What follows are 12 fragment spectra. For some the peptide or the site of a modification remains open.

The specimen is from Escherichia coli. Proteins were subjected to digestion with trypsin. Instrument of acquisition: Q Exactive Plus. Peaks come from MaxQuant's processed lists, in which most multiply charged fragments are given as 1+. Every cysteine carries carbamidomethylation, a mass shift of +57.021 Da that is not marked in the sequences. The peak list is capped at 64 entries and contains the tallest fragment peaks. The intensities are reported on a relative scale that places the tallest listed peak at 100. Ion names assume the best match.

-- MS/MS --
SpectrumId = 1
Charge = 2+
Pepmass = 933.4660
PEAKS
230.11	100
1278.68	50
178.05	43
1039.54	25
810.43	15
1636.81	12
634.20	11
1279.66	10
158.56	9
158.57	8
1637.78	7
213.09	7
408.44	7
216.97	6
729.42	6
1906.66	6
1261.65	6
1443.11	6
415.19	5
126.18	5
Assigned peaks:
  230.11 y2+
  1039.54 y10+
  1278.68 y13+
  1636.81 b16+
  1261.65 y13-NH3+
  213.09 b2-H2O+
Suggested sequence: TEQTQPAAPAKPTSDIPN
Confidence: 60%
Next best: n/a

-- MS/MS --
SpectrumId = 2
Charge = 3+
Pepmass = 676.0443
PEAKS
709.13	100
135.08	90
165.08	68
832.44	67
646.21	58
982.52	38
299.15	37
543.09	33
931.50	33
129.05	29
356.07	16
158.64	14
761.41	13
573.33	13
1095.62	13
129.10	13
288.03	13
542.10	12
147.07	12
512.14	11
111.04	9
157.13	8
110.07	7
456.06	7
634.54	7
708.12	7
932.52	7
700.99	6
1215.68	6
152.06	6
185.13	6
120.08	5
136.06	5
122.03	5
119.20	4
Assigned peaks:
  761.41 y7+
  832.44 y8+
  931.50 y9+
  185.13 b2+
  982.52 b9+
  1095.62 b10+
  129.10 y1-H2O+
  157.13 a2+
Suggested sequence: ALNLQDKQAIVAEVSEVAK
Confidence: 90%
Next best: n/a

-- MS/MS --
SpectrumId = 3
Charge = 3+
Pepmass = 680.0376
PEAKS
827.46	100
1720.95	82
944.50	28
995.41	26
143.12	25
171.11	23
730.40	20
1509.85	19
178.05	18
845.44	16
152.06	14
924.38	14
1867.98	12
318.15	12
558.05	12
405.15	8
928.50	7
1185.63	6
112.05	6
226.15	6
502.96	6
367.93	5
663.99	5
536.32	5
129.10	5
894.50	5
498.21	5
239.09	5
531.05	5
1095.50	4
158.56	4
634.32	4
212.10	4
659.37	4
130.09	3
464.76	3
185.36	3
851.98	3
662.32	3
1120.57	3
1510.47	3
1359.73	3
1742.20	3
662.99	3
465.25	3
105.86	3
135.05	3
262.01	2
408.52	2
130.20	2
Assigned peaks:
  730.40 y7+
  827.46 y8+
  928.50 y9+
  464.76 y9++
  1185.63 y12+
  1509.85 y15+
  1720.95 y17+
  1867.98 y18+
  171.11 b2+
  318.15 b3+
  129.10 y1-H2O+
  130.09 y1-NH3+
  851.98 y17-H2O++
  143.12 a2+
  212.10 int PN
  226.15 int PK
  536.32 int PNPKV
Suggested sequence: GLM(ox)PNPKVGTVTPNVAEAVK
Confidence: 90%
Next best: n/a

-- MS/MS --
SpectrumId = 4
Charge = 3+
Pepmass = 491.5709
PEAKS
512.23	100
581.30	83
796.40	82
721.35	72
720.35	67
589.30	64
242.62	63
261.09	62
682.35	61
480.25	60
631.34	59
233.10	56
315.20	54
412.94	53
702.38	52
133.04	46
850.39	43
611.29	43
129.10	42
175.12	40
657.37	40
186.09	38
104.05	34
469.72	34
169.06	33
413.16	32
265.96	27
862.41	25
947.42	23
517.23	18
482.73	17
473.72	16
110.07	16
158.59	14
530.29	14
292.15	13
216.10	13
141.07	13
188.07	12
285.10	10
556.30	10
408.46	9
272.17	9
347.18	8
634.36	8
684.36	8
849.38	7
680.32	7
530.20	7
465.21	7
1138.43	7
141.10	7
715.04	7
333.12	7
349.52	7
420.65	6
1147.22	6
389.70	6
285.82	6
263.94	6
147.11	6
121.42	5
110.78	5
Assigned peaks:
  147.11 y1+
  315.20 y3+
  530.29 y5+
  631.34 y6+
  702.38 y7+
  862.41 y8+
  285.10 b2+
  413.16 b3+
  512.23 b4+
  611.29 b5+
  129.10 y1-H2O+
  684.36 y7-H2O+
  333.12 int CAT
  104.05 immonium M
  110.07 immonium H
  133.04 immonium C(cam)
Suggested sequence: M(ox)HQVVCATTNPAK
Confidence: 99%
Next best: n/a

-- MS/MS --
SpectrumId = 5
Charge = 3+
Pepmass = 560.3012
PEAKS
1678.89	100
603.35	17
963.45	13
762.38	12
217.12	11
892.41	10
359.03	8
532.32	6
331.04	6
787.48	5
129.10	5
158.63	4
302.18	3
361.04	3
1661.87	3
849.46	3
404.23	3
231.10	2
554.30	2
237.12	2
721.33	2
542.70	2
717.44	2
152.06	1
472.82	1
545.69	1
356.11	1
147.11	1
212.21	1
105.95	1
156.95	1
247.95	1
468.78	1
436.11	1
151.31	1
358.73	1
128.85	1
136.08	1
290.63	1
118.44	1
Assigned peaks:
  404.23 y3+
  532.32 y4+
  603.35 y5+
  302.18 y5++
  358.73 y6++
  787.48 y7+
  892.41 b8+
  963.45 b9+
  554.30 precursor-H2O+++
  1678.89 precursor+
  136.08 immonium Y
Suggested sequence: YRLGETGDAIAKQTR
Confidence: 90%
Next best: n/a

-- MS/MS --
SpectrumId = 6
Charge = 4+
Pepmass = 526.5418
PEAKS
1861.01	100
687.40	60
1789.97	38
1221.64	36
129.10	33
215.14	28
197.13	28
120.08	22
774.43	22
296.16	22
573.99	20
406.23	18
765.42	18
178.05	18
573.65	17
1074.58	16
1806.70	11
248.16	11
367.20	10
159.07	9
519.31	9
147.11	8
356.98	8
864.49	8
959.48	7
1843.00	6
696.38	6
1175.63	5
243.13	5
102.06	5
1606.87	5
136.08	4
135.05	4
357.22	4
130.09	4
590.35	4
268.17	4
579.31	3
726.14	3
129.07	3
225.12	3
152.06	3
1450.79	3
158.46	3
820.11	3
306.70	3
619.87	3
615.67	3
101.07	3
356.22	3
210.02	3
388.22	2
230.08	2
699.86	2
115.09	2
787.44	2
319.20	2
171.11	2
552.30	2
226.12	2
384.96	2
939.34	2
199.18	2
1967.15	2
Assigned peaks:
  147.11 y1+
  248.16 y2+
  319.20 y3+
  406.23 y4+
  519.31 y5+
  590.35 y6+
  687.40 y7+
  774.43 y8+
  1074.58 y11+
  1221.64 y12+
  573.65 y16+++
  1789.97 y17+
  1861.01 y18+
  243.13 b2+
  129.10 y1-H2O+
  130.09 y1-NH3+
  388.22 y4-H2O+
  1843.00 y18-H2O+
  225.12 b2-H2O+
  296.16 b3-H2O+
  367.20 b4-H2O+
  765.42 b7-H2O+
  864.49 b8-H2O+
  699.86 b13-H2O++
  102.06 a1+
  215.14 a2+
  120.08 immonium F
  573.99 y16+++ iso1
Suggested sequence: ELAAIREVFGDKSPAISATK
Confidence: 99%
Next best: n/a

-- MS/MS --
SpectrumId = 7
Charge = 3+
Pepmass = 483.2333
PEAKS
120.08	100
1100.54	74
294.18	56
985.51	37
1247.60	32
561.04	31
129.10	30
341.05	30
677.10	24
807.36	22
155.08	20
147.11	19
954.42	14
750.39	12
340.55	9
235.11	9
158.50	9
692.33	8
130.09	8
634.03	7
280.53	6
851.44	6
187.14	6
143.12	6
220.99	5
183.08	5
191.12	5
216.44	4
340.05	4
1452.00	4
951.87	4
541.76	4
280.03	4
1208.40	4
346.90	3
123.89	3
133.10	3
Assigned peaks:
  147.11 y1+
  294.18 y2+
  985.51 y8+
  1100.54 y9+
  1247.60 y10+
  129.10 y1-H2O+
  130.09 y1-NH3+
  183.08 b2-H2O+
  120.08 immonium F
Suggested sequence: EAFDTGVRYDFK
Confidence: 90%
Next best: n/a

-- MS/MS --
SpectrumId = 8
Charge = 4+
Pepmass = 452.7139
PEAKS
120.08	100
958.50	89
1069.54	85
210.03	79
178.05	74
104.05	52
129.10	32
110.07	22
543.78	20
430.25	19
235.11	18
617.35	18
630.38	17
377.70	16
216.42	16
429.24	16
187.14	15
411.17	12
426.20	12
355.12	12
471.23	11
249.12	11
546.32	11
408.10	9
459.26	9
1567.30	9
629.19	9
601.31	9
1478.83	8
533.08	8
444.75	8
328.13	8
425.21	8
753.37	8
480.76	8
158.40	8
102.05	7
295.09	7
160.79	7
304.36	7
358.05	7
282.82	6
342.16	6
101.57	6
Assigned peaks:
  546.32 y4+
  617.35 y5+
  377.70 y6++
  958.50 y8+
  543.78 y9++
  129.10 y1-H2O+
  1069.54 y9-NH3+
  102.05 a1+
  342.16 int GFH
  104.05 immonium M
  110.07 immonium H
  120.08 immonium F
Suggested sequence: ENFEAMQGFHAGWRK
Confidence: 90%
Next best: n/a

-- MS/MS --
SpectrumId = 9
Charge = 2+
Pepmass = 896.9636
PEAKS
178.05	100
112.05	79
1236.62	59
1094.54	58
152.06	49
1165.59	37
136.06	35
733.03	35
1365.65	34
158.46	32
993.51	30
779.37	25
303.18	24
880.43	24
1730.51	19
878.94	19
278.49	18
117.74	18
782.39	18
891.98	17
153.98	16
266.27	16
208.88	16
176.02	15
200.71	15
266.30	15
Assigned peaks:
  303.18 y2+
  779.37 y6+
  880.43 y7+
  993.51 y8+
  1094.54 y9+
  1165.59 y10+
  1236.62 y11+
  782.39 y14-NH3++
Suggested sequence: VLNTEAATLTSQFNQR
Confidence: 90%
Next best: n/a

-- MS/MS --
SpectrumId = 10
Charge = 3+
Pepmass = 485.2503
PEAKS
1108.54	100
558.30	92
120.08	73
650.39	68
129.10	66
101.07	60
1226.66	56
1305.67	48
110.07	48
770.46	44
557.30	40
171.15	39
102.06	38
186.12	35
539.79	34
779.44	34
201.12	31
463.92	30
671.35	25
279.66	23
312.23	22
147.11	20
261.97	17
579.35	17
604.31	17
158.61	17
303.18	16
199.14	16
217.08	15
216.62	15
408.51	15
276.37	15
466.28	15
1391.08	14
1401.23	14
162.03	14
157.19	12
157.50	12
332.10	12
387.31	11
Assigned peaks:
  147.11 y1+
  466.28 y3+
  579.35 y4+
  650.39 y5+
  779.44 y6+
  539.79 y9++
  129.10 y1-H2O+
  463.92 precursor-CH4SO+++
  102.06 immonium E
Suggested sequence: M(ox)EVAEVEALYRK
Confidence: 90%
Next best: n/a

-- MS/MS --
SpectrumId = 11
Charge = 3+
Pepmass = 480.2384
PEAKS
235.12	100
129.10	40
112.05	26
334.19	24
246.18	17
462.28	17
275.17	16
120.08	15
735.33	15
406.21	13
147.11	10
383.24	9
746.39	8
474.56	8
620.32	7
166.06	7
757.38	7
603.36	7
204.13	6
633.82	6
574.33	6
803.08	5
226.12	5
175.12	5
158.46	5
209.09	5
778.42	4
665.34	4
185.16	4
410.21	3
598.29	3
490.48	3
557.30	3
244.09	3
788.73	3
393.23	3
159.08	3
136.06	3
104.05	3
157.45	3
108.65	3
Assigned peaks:
  147.11 y1+
  204.13 y2+
  275.17 y3+
  406.21 y4+
  620.32 y6+
  735.33 y7+
  598.29 y11++
  557.30 b5+
  410.21 b7++
  129.10 y1-H2O+
  226.12 b2-H2O+
  474.56 precursor-NH3+++
  104.05 immonium M
  120.08 immonium F
Suggested sequence: DKNKAFDDVMAGK
Confidence: 99%
Next best: n/a

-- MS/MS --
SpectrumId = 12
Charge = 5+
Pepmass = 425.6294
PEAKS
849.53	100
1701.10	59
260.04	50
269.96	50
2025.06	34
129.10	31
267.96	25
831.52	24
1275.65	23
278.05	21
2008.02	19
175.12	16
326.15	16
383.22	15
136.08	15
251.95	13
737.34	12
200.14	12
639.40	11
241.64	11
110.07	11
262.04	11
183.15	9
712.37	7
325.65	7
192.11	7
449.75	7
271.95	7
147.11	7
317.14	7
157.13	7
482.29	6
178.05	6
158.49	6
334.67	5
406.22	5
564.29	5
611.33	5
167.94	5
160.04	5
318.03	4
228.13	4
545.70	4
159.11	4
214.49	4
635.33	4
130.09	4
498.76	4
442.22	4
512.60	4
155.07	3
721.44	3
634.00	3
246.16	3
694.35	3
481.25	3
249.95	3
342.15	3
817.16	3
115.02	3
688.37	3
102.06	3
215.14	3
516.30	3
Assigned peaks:
  175.12 y1+
  246.16 y2+
  383.22 y3+
  192.11 y3++
  482.29 y4+
  241.64 y4++
  611.33 y5+
  712.37 y6+
  406.22 y7++
  449.75 y8++
  2025.06 y18+
  694.35 y6-H2O+
  2008.02 y18-NH3+
  102.06 immonium E
  110.07 immonium H
Suggested sequence: VNDLRGESKNISVTEVHAR
Confidence: 99%
Next best: n/a